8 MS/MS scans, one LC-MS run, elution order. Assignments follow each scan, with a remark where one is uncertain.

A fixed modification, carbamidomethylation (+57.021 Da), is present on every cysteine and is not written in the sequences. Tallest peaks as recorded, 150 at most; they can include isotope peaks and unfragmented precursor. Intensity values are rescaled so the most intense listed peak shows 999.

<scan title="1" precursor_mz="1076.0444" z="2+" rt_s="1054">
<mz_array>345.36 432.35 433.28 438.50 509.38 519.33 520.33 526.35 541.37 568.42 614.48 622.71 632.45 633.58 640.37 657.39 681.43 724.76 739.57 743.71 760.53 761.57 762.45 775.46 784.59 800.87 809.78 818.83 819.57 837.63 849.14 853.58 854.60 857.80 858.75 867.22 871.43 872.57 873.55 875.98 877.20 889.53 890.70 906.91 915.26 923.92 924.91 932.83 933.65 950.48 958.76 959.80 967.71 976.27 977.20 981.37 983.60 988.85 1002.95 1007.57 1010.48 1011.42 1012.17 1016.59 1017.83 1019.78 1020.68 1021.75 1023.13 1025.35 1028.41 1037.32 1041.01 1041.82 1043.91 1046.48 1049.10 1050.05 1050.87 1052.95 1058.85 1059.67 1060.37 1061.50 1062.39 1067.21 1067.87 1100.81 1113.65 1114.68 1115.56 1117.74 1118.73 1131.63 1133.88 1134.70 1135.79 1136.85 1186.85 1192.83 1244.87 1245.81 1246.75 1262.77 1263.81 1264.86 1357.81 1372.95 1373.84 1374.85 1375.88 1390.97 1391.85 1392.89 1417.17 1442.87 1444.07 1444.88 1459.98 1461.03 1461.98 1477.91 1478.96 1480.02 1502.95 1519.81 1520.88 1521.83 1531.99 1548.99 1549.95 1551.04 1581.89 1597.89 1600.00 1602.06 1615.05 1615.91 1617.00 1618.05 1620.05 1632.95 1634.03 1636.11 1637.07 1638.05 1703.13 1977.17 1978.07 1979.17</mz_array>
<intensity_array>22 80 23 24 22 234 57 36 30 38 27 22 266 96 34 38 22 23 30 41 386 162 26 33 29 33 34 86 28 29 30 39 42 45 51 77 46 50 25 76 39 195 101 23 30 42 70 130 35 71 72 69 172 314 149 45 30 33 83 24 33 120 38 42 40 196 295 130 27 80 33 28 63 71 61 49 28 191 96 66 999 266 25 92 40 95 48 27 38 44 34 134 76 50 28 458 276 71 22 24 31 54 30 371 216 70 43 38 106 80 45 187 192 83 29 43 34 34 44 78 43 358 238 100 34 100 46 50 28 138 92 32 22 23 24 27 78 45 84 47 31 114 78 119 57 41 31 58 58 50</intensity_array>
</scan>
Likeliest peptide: LSSNNSASQKNMEKLSSGLR
Confidence: 99%
Alternative assignments: none
Theoretical neutral mass: 2150.0750 Da
Bonds covered: 15 of 19
Protein's organism: Bacillus subtilis
Peak identities:
ion	m/z
y10	1134.70
y7	760.53
y11	1262.77
y13	1477.91
y18++	976.27
y9	1020.68
y10 isotope	1135.79
y6	632.45
y13 isotope	1478.96
y5	519.33
y11 isotope	1263.81
y19++	1019.78
b9 or y8	889.53
b13	1391.85
y12	1390.97
y14	1548.99
y10-NH3	1117.74
y17++ or b18++	932.83
y9 isotope	1021.75
y15	1636.11
b15	1632.95
y12-NH3 or b13-H2O	1373.84
b14	1519.81
y6 isotope	633.58
precursor-H2O++	1067.21
y14 isotope	1549.95
y15++	818.83
b13 isotope	1392.89
y4	432.35
b15 isotope	1634.03
b15-H2O	1615.05
y10-NH3 isotope	1118.73
b19	1977.17
b19 isotope	1978.07
y5 isotope	520.33
y15 isotope	1637.07
b11	1131.63
b14 isotope	1520.88
b11-NH3	1114.68
y13-H2O	1459.98
y12-H2O	1372.95
b7-NH3	657.39
b11-H2O	1113.65
b11-NH3 isotope	1115.56
y14-NH3	1531.99
y6-H2O	614.48
y4 isotope	433.28
y3	345.36

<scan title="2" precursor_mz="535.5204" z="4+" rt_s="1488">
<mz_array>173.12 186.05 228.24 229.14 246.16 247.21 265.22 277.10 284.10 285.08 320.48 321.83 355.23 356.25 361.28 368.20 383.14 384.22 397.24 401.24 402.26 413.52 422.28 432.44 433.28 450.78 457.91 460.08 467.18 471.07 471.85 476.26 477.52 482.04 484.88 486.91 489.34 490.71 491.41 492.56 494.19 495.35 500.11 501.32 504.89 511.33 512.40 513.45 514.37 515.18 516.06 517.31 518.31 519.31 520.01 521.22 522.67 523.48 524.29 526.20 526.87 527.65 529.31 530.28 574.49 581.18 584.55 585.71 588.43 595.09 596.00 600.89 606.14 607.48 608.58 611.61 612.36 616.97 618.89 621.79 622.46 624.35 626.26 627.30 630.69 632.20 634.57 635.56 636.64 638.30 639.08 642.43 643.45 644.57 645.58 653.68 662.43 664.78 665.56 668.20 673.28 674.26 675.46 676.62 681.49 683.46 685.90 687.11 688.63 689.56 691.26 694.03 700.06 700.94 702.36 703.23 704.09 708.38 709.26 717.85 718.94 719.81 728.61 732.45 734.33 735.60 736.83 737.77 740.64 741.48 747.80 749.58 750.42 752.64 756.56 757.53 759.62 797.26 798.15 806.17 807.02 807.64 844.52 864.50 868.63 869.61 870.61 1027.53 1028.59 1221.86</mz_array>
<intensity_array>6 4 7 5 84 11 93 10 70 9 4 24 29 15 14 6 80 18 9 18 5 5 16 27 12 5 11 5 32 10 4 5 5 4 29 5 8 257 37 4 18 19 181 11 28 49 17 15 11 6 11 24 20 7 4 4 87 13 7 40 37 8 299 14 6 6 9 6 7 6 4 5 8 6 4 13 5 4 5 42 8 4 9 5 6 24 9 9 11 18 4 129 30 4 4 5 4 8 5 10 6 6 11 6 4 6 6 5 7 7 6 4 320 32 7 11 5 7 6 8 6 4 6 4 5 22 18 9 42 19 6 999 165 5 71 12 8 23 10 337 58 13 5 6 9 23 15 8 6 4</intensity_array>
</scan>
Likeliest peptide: FEKQSDEYKNEVLPADVK
Confidence: 99%
Alternative assignments: none
Theoretical neutral mass: 2138.0532 Da
Bonds covered: 6 of 17
Protein's organism: Bacillus subtilis
Peak identities:
ion	m/z
b12++	749.58
b13++	806.17
b11++	700.06
y5	529.31
b12+++	500.11
y6	642.43
y5++	265.22
y2	246.16
y5-H2O	511.33
y16+++	621.79
y6 isotope	643.45
y4	432.44
y6++	321.83
b16+++	632.20
y5-H2O isotope	512.40
y5 isotope	530.28

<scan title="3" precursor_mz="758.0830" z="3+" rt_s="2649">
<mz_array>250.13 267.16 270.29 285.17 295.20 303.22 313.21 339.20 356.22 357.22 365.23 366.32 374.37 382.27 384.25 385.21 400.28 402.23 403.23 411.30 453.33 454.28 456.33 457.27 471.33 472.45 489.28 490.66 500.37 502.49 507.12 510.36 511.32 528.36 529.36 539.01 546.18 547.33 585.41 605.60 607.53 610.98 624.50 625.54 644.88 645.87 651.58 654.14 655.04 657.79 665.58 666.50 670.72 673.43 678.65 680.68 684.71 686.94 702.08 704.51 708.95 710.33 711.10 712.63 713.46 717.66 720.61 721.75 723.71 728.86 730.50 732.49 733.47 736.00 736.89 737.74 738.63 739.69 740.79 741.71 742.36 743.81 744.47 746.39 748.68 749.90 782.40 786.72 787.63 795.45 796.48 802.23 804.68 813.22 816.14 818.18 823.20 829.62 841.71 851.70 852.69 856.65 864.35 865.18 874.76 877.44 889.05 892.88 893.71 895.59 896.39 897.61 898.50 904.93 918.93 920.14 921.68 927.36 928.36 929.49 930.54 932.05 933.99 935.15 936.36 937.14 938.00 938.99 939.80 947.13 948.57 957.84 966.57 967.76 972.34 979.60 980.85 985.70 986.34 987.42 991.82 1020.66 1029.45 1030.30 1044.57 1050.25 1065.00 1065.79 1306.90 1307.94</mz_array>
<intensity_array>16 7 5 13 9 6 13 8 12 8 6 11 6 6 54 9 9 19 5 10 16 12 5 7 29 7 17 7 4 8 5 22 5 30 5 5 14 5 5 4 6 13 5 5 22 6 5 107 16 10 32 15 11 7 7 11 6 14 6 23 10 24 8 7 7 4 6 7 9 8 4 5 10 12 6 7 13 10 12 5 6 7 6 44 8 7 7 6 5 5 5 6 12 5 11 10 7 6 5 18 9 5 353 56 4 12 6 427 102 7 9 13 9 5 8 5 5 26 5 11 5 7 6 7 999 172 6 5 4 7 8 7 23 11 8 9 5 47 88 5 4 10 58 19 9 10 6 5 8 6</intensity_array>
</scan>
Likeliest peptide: SGASVSGPIPLPTEKSVYTILR
Confidence: 90%
Alternative assignments: none
Theoretical neutral mass: 2271.2474 Da
Bonds covered: 6 of 21
Protein's organism: Bacillus subtilis
Peak identities:
ion	m/z
y17++ or b19++	936.36
y16++	892.88
y15++	864.35
y11++	654.14
y19++	1029.45
y18++	985.70
y5	665.58
b7-H2O	528.36
b6-H2O	471.33
b11	966.57
y11-H2O++	644.88
y5 isotope	666.50
b11 isotope	967.76
b6-H2O isotope	472.45
b7-H2O isotope	529.36

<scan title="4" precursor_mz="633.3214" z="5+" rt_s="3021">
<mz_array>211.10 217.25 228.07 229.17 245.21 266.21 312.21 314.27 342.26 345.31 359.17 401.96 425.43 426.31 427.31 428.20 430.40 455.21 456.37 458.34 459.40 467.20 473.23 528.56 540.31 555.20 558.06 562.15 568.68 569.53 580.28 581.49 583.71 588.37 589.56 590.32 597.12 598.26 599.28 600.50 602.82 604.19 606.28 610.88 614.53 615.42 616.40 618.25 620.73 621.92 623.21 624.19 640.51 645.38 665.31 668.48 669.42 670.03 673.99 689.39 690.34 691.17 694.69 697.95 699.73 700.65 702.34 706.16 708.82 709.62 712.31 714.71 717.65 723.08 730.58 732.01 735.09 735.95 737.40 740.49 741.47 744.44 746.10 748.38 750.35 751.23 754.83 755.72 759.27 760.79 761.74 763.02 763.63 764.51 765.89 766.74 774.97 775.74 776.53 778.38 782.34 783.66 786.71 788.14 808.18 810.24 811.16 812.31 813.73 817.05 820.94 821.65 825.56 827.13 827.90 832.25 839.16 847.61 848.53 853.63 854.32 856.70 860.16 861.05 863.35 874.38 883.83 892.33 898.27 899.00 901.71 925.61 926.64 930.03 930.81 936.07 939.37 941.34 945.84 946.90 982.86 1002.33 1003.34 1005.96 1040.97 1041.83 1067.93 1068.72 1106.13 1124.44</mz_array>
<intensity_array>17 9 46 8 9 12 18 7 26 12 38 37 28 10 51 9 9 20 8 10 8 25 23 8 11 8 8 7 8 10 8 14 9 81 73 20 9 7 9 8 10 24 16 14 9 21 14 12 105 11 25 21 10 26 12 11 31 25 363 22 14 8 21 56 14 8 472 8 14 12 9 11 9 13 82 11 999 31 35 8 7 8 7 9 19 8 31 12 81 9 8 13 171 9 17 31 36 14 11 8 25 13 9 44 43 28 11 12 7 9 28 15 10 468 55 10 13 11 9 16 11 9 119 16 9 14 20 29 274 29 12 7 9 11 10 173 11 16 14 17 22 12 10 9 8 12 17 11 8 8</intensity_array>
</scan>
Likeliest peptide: LNMLNVGVIKAEDFSDEKIEDLTYLHR
Confidence: 99%
Alternative assignments: none
Theoretical neutral mass: 3161.6067 Da
Bonds covered: 8 of 26
Protein's organism: Bacillus subtilis
Peak identities:
ion	m/z
y21+++	827.13
y23+++	898.27
y22+++	860.16
y4	588.37
b2	228.07
b3	359.17
y3	425.43
y5	689.39
b4-NH3	455.21
y3 isotope	426.31
b4-NH3 isotope	456.37

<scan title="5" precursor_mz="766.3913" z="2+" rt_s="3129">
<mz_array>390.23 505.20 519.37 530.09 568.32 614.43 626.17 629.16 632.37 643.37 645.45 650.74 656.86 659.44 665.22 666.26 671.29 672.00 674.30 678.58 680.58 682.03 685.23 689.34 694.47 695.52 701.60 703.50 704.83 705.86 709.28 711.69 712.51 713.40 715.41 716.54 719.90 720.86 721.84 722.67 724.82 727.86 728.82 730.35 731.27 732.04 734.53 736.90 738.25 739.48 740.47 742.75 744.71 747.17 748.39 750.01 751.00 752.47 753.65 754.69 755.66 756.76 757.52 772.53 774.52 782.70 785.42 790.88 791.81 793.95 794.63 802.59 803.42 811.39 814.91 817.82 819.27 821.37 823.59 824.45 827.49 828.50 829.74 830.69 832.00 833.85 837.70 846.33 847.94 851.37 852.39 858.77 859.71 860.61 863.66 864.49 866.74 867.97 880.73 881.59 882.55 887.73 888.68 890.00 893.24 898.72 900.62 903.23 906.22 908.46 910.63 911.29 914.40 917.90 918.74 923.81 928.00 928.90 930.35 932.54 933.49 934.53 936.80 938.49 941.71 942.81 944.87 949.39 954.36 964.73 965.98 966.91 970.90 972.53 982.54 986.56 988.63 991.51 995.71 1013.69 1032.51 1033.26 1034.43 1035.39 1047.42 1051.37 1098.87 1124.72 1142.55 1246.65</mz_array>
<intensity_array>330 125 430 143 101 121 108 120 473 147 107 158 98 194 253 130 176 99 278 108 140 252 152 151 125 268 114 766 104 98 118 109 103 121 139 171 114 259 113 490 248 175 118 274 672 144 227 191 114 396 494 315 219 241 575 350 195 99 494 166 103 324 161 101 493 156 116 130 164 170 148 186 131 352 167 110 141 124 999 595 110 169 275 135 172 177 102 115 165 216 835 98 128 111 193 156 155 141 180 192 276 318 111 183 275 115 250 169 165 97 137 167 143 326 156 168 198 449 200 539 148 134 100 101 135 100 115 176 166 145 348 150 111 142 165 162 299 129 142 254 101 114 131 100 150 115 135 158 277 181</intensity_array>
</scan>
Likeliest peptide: TALEETIAALEGGTR
Confidence: 99%
Alternative assignments: none
Theoretical neutral mass: 1530.7890 Da
Bonds covered: 8 of 14
Protein's organism: Bacillus subtilis
Peak identities:
ion	m/z
y7	703.50
b7-H2O	740.47
y8	774.52
y6	632.37
y5	519.37
y4	390.23
y9	887.73
y10	988.63
b9-H2O	882.55
b10	1013.69
b9	900.62
y12	1246.65
b11-H2O	1124.72
y9 isotope	888.68
b6	645.45

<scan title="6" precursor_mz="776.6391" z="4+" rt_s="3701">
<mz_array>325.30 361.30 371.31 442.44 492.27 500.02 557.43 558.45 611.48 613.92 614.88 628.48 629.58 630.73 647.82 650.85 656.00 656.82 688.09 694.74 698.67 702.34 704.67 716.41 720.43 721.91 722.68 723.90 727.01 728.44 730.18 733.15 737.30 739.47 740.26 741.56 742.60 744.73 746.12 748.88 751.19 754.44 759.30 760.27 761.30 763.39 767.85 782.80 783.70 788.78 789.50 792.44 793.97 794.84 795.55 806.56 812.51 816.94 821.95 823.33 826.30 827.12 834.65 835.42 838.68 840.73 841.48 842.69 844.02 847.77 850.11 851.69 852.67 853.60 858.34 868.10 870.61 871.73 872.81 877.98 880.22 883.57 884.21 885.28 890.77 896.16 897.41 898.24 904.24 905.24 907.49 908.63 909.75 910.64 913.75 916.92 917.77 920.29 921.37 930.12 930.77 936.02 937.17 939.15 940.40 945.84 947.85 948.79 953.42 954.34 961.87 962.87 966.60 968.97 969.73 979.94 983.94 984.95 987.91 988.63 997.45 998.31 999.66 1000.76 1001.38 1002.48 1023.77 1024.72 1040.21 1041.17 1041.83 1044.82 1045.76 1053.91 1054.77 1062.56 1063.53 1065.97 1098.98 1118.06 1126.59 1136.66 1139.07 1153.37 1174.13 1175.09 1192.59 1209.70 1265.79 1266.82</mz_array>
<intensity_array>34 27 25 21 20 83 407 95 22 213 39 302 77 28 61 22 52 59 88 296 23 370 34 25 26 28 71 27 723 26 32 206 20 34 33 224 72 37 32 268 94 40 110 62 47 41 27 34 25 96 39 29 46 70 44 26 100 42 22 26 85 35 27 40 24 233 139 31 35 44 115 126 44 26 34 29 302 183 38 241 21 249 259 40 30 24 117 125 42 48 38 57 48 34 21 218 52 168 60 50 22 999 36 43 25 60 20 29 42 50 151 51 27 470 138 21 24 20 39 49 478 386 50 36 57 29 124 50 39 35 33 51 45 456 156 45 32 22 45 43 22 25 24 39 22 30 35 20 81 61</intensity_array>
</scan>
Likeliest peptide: LSVGVEHADDLEHDFEQALKEIAPVSVR
Confidence: 99%
Alternative assignments: none
Theoretical neutral mass: 3102.5622 Da
Bonds covered: 19 of 27
Protein's organism: Bacillus subtilis
Peak identities:
ion	m/z
b18++	997.45
y26+++	968.97
b19++	1053.91
y5	557.43
y6	628.48
y8	870.61
y18+++	694.74
y23+++	883.57
y22+++	840.73
y7	741.56
y24+++	916.92
y16+++	613.92
y19+++	733.15
y8 isotope	871.73
y16++	920.29
b17++	961.87
y15++	851.69
b16++	897.41
b23+++	850.11
b14++	759.30
b21+++ or y21-H2O+++	788.78
y5 isotope	558.45
b22+++	826.30
y9++	500.02
y6 isotope	629.58
y7 isotope	742.60
b9	908.63
y3	361.30
b11	1136.66

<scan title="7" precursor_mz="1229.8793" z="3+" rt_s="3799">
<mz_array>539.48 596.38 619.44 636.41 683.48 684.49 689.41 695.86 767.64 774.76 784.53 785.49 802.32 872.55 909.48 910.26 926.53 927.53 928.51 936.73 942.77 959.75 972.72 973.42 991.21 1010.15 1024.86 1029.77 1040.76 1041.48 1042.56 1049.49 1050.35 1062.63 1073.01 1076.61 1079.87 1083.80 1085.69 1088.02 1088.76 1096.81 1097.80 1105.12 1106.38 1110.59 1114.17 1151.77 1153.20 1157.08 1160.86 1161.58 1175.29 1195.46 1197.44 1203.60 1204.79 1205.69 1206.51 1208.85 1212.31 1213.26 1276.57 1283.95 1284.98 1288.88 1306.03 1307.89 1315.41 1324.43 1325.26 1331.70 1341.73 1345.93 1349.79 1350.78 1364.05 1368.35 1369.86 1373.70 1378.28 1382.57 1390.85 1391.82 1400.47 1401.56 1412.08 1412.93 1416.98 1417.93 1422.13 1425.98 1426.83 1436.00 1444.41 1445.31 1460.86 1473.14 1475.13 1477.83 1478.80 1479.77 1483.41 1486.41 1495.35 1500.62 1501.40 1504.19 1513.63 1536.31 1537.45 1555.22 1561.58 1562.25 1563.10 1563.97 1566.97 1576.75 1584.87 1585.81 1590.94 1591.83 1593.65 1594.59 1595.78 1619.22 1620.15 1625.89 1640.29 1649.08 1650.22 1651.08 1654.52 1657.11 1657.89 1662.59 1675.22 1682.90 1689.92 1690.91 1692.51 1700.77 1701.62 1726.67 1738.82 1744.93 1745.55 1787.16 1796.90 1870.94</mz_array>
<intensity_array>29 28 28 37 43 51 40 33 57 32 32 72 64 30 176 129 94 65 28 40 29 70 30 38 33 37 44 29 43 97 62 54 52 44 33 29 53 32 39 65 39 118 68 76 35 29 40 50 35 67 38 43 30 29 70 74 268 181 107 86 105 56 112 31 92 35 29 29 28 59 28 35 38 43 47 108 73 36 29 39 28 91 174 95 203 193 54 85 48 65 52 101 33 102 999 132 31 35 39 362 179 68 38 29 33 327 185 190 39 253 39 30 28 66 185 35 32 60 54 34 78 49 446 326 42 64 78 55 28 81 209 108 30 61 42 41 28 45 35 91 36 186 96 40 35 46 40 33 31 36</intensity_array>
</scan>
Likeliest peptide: NSSTIDALSTMVM[Oxidation]EGSMVKVISWYDNESGYSNR
Confidence: 50%
Alternative assignments: NSSTIDALSTM[Oxidation]VMEGSMVKVISWYDNESGYSNR, probability 45%
Positional isomers that this scan does not fully resolve.
Protein's organism: Bacillus subtilis
Peak identities for the leading candidate:
ion	m/z
y28++	1593.65
y12	1477.83
y26++	1500.62
y10	1204.79
y29++	1650.22
y24++	1400.47
y10 isotope	1205.69
y12 isotope	1478.80
y8-NH3 or y15++	909.48
y11	1390.85
y19++	1096.81
b13-NH3	1350.78
y9 or b20-NH3++	1041.48
y11 isotope	1391.82
y8	926.53
y13	1590.94
y8 isotope	927.53
y13 isotope	1591.83
y6	683.48
y14	1689.92
y4	539.48

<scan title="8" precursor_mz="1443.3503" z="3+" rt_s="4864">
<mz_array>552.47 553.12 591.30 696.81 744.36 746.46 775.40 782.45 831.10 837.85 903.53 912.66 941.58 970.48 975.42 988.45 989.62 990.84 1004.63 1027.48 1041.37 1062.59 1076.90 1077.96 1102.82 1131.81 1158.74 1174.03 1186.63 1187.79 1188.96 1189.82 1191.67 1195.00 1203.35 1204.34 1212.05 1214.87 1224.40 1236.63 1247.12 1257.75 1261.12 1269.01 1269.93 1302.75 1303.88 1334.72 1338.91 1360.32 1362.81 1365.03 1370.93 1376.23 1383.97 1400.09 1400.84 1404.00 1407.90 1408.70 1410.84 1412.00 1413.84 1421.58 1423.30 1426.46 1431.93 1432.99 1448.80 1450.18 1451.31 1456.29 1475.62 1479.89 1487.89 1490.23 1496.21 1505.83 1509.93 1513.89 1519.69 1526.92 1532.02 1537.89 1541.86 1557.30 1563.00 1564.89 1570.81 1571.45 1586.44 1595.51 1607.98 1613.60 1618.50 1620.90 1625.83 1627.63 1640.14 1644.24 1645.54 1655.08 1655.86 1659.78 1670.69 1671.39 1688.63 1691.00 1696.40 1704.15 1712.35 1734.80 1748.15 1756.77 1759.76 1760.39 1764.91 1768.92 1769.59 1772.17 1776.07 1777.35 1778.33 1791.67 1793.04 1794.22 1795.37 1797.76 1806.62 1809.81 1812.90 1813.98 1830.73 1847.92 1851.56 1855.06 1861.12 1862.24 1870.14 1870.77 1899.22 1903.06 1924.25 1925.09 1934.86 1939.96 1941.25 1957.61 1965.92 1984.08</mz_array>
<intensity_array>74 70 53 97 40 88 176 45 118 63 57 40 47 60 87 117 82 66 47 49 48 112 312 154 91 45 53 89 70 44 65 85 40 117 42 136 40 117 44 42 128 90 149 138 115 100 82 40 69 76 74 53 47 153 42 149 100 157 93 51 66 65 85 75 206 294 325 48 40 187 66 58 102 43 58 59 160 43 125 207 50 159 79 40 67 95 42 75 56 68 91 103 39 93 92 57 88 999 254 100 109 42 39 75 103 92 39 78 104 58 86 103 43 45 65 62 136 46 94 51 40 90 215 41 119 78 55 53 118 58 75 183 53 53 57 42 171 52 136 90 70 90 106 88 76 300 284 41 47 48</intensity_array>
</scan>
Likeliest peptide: TTDVTGIIHLPEGVEMVM[Oxidation]PGDNTEMNVELISTIAIEEGTR
Confidence: 65%
Alternative assignments: TTDVTGIIHLPEGVEM[Oxidation]VMPGDNTEMNVELISTIAIEEGTR, probability 25%
Positional isomers that this scan does not fully resolve.
Protein's organism: Bacillus subtilis
Peak identities for the leading candidate:
ion	m/z
y13	1431.93
y10	1076.90
b18	1939.96
b28++ or y14-NH3	1513.89
y7	775.40
y10 isotope	1077.96
y38+++	1376.23
b26++	1400.09
y23++	1269.01
b17	1793.04
y22++	1195.00
b31++	1670.69
y12	1302.75
b33++	1777.35
y13-H2O	1413.84
y11	1189.82
y12 isotope	1303.88
b17 isotope	1794.22
y5	591.30
y13 isotope	1432.99
y25++	1383.97
b15	1563.00
b13	1334.72
y16	1776.07

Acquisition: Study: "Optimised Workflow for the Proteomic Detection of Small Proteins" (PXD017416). The material is from Bacillus subtilis subsp. subtilis str. 168. Conditions of this sample: strain: 168 trp+; material: cells (intracellular proteins); extract: Arg-C digest; method: LTQ Orbitrap Elite, CID. The peptide ions were fragmented by CID. Fragment masses are of low resolution, good to about 0.5 m/z.